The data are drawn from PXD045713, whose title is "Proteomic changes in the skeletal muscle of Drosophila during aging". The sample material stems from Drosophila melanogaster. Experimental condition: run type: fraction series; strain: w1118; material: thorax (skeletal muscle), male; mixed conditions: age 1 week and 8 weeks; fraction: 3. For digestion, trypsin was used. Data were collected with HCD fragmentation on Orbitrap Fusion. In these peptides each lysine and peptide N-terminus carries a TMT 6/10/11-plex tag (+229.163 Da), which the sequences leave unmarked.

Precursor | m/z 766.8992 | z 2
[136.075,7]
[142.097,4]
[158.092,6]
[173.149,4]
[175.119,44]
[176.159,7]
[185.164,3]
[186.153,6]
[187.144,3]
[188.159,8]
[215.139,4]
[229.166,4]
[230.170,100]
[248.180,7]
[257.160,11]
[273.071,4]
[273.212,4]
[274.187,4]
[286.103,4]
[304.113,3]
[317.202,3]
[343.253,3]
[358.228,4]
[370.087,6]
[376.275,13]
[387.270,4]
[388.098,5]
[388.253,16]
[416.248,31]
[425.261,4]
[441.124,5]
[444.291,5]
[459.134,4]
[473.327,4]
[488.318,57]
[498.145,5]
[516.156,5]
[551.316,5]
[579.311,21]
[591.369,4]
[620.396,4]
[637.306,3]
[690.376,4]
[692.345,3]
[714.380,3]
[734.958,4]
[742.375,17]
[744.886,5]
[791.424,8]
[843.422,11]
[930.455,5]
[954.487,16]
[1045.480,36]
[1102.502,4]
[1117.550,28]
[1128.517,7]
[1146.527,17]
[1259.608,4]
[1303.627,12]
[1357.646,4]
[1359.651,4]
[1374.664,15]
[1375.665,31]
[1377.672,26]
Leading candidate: WYYTSDTIVR, probability 99%
Formula: C69[13C]4H106N15[15N]O20
Calculated monoisotopic mass: 1531.7874 Da
Explained intensity: 67%
Bond coverage: 9 of 9
Taxon: Drosophila melanogaster
Neutral mass: 1531.784 Da
Peak identities: imm(Y) = 136.075 | y1-NH3 = 158.092 | y1 = 175.119 | TI-CO internal = 187.144 | TI internal = 215.139 | tag ion = 230.170 | y2-NH3 = 257.160 | y2 = 274.187 | TSD-H2O internal = 286.103 | TSD internal = 304.113 | y3 = 387.270 | a1 = 388.253 | b1 = 416.248 | y4 = 488.318 | a2 = 551.316 | b2 = 579.311 | y6 = 690.376 | a3 = 714.380 | b3 = 742.375 | y7 = 791.424 | b4 = 843.422 | b5 = 930.455 | y8 = 954.487 | b6 = 1045.480 | y9 = 1117.550 | b7-H2O = 1128.517 | b7 = 1146.527 | b8 = 1259.608